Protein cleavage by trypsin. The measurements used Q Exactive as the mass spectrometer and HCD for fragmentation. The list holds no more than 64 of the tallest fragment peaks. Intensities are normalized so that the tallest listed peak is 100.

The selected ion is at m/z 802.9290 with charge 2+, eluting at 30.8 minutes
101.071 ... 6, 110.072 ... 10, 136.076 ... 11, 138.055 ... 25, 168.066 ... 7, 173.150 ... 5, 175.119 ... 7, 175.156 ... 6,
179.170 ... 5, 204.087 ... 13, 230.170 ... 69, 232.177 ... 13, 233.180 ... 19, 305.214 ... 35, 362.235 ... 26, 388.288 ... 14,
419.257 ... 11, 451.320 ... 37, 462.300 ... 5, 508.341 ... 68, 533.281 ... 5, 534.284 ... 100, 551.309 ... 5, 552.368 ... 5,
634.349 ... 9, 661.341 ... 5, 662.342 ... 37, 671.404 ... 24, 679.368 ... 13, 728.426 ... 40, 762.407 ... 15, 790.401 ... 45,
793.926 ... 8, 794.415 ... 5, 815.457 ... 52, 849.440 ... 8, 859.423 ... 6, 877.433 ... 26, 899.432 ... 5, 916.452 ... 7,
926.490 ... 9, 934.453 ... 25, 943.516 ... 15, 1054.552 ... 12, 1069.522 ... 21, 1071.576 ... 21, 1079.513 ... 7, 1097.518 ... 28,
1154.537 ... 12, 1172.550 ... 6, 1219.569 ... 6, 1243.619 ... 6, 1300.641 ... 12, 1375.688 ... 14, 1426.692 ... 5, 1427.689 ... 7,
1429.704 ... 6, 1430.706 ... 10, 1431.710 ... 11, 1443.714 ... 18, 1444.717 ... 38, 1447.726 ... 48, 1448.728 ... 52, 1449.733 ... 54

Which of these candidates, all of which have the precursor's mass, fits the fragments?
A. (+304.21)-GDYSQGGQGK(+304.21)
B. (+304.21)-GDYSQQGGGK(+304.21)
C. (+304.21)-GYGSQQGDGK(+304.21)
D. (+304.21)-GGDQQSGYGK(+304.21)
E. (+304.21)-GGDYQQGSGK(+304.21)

(+304.21)-GGDQQSGYGK(+304.21), labeled D.

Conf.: 0.99
Assigned peaks: immonium Q 101.07, immonium Y 136.08, whole tag 305.21, b1 362.24, b2 419.26, y1 451.32, y2 508.34, b3 534.28, a4 634.35, b4 662.34, y3 671.40, y4 728.43, a5 762.41, b5 790.40, precursor-H2O²⁺ 793.93, precursor-NH3²⁺ 794.42, y5 815.46, a6 849.44, b6-H2O 859.42, b6 877.43, b7-H2O 916.45, y6-NH3 926.49, b7 934.45, y6 943.52, y7-NH3 1054.55, a8 1069.52, y7 1071.58, b8-H2O 1079.51, b8 1097.52, b9 1154.54, y9 1243.62